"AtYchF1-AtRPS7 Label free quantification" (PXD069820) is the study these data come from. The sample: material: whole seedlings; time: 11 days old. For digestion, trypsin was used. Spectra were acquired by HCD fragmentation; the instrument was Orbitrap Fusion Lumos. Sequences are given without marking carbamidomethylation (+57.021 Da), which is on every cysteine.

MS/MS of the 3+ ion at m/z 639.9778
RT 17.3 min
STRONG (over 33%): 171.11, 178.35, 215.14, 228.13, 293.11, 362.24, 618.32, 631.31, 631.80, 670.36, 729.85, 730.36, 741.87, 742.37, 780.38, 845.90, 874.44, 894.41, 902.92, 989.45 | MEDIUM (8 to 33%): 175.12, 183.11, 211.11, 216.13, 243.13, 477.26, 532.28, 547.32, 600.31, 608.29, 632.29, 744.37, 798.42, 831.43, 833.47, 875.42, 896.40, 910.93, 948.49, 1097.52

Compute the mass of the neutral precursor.
Using (m/z − 1.00728) × 3, the mass is 1916.912 Da.

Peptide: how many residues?
The peptide is 17 residues long.

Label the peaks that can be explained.
b2-NH3+ (211.11), b2+ (228.13), y3+ (362.24), y4+ (477.26), y11++ (600.31), y13++ (729.85), y13++ M+1 (730.36), y14++ (780.38), y8+ (833.47), y15++ (845.90), y16-NH3++ (894.41), y16++ (902.92), y9+ (948.49)

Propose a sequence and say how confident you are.
INMTCVNHDTGVVDSKK [0.99]